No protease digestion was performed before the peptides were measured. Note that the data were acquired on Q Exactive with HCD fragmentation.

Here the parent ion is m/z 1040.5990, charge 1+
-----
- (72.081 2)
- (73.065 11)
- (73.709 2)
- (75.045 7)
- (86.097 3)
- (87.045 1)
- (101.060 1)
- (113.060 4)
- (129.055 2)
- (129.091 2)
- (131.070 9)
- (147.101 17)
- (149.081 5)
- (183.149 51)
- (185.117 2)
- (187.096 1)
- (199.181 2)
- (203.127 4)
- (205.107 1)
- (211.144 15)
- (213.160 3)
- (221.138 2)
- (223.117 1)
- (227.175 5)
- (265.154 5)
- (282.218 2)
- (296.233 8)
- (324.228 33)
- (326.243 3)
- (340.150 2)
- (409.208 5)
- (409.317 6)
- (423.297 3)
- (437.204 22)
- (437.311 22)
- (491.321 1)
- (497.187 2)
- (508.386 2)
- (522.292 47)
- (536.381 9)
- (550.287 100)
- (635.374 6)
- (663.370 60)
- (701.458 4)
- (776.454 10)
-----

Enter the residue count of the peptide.
Number of residues: 9.

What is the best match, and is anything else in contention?
(pyro)-QEVPIIIVF
Assignment confidence: 99%

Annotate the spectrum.
550.287 = b5 | 663.370 = b6 | 183.149 = PI-CO internal | 522.292 = a5 | 324.228 = PII internal | 437.204 = b4 | 437.311 = PIII internal | 211.144 = PI internal | 776.454 = b7 | 536.381 = PIIIV internal | 635.374 = a6 | 265.154 = y2 | 409.208 = a4 | 227.175 = II internal | 701.458 = y6 | 86.097 = immonium L/I | 326.243 = IIV internal | 423.297 = VPII internal | 213.160 = IV internal | 340.150 = b3 | 72.081 = immonium V | 199.181 = II-CO internal | 491.321 = y4

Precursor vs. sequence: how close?
Theoretical m/z 1040.6027; mass error -3.5 ppm.

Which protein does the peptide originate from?
DNA-directed RNA polymerase II subunit RPB2 (POLR2B, P30876), residues 265 to 273.

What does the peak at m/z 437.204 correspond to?
Ion: b4. m/z: 437.204. Corresponds to the first 4 residues (QEVP), charge 1+.

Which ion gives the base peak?
Ion: b5. m/z: 550.287. Corresponds to the first 5 residues (QEVPI), charge 1+.